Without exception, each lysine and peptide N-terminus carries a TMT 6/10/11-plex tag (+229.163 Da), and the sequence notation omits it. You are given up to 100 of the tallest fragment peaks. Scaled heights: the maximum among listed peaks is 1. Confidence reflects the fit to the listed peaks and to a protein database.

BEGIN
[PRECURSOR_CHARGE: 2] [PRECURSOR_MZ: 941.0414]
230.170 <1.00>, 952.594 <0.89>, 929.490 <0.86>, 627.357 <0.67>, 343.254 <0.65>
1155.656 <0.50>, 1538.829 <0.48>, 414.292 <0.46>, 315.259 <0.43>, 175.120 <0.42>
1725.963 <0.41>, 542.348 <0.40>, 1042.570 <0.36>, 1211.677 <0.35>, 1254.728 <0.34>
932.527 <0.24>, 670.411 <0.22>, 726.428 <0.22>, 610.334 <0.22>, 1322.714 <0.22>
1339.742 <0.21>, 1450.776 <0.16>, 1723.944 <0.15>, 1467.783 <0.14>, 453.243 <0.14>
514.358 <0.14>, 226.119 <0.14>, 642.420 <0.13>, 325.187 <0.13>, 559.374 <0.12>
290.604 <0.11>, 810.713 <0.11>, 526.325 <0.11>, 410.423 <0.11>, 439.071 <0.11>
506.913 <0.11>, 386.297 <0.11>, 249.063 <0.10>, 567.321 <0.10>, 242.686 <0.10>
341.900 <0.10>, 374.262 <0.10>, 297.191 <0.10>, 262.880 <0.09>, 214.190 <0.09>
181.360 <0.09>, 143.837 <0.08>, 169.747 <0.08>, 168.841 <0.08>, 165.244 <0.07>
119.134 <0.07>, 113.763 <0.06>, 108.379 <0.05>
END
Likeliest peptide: LAQQGSDLIVPAGVQR
ID confidence: firm
Calculated mass: 1880.0683 Da
Error: -0.0 ppm
Bonds covered: 9 of 15
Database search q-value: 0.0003
From protein: ADP ribosylation factor interacting protein 1 (ARFIP1, A0A8P0NWL7)
Taxon: Canis lupus
Precursor neutral mass: 1880.068 Da
Order not shown by the fragments: G5-D7, P11-Q15
Explained peaks:
175.120  y1
226.119  int PAG
230.170  intact tag
315.259  a1
325.187  int VPAG
343.254  b1
386.297  a2
414.292  b2
453.243  int PAGVQ
514.358  a3
542.348  b3
610.334  y6-NH3
627.357  y6
670.411  b4
726.428  y7
929.490  b7
932.527  prec-NH3^2
952.594  y9
1042.570  b8
1155.656  b9
1211.677  y12
1254.728  b10
1322.714  y13-NH3
1339.742  y13
1450.776  y14-NH3
1467.783  y14
1538.829  y15

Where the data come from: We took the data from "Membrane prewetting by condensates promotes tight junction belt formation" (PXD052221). The analysed material came from Canis lupus familiaris. Experimental condition: strain: MDCK-II. The protein sample was treated with trypsin for digestion. MS used: Orbitrap Fusion Lumos.